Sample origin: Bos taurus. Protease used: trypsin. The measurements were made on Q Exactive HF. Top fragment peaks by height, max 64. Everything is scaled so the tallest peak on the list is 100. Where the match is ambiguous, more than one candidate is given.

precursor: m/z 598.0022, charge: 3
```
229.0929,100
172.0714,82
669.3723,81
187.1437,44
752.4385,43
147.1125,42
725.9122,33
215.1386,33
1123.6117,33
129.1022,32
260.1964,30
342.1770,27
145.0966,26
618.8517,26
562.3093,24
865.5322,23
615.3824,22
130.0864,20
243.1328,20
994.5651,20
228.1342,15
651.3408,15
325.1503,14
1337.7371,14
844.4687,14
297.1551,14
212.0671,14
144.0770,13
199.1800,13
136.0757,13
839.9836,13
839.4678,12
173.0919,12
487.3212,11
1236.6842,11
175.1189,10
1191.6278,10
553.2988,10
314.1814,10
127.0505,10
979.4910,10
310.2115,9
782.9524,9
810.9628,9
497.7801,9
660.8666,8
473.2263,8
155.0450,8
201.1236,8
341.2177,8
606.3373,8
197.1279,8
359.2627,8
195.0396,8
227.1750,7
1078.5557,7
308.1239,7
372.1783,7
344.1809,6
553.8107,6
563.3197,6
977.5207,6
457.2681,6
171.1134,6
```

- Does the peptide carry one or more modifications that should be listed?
  None to report.

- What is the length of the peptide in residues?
  Number of residues: 16.

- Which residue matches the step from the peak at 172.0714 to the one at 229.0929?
  Observed 57.0215, residue mass 57.0215, matched to glycine (G).

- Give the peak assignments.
  b3	229.0929
b2	172.0714
y11 2+	669.3723
internal-IT-CO	187.1437
y6	752.4385
y1	147.1125
y12 2+	725.9122
internal-IT	215.1386
y9	1123.6117
y1-H2O	129.1022
y2	260.1964
b4	342.1770
y10 2+	618.8517
y9 2+	562.3093
y7	865.5322
y5	615.3824
y1-NH3	130.0864
internal-LE	243.1328
y8	994.5651
internal-QV	228.1342
b4-NH3	325.1503
y11	1337.7371
b3-NH3	212.0671
a2	144.0770
internal-LI-CO	199.1800
y15 2+	839.4678
y4	487.3212
y10	1236.6842
y9-H2O 2+	553.2988
a4	314.1814
y14 2+	810.9628
y8 2+	497.7801
y11-NH3 2+	660.8666
internal-TLEE	473.2263
b2-NH3	155.0450
internal-QVL	341.2177
internal-IT-H2O	197.1279
y3	359.2627
internal-LI	227.1750
internal-LEE	372.1783
internal-TLE	344.1809
internal-GL	171.1134

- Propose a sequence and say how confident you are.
  NGGLITLEELHQQVLK
Conf.: 99%